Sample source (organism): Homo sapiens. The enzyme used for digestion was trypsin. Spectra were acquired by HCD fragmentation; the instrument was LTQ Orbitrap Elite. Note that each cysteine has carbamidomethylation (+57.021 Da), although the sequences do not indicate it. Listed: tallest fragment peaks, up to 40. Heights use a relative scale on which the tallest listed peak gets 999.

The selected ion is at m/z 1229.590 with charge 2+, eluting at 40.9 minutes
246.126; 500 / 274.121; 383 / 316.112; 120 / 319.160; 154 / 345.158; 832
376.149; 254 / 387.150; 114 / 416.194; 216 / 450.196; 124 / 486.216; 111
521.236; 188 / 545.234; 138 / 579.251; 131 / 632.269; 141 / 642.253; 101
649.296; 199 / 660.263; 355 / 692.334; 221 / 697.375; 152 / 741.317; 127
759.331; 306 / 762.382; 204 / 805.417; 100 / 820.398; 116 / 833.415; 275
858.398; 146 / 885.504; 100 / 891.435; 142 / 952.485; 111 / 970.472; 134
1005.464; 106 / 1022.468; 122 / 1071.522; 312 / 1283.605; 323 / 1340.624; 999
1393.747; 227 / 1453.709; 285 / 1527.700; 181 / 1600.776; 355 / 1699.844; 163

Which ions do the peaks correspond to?
m/z 246.126: a2
m/z 274.121: b2
m/z 316.112: internal-AED
m/z 319.160: y3
m/z 345.158: b3
m/z 387.150: internal-AAED
m/z 416.194: b4
m/z 450.196: y4
m/z 521.236: y5
m/z 545.234: b5
m/z 632.269: y6-NH3
m/z 642.253: b6-H2O
m/z 649.296: y6
m/z 660.263: b6
m/z 741.317: b7-H2O
m/z 759.331: b7
m/z 762.382: y7
m/z 833.415: y8
m/z 858.398: b8
m/z 891.435: y17-NH3^2
m/z 970.472: y9
m/z 1005.464: b9
m/z 1071.522: y10
m/z 1283.605: y12
m/z 1340.624: y13
m/z 1453.709: y14
m/z 1600.776: y15
m/z 1699.844: y16

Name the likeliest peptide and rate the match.
CLAAEDVVFIGPDTHAIQAMGDK [confident]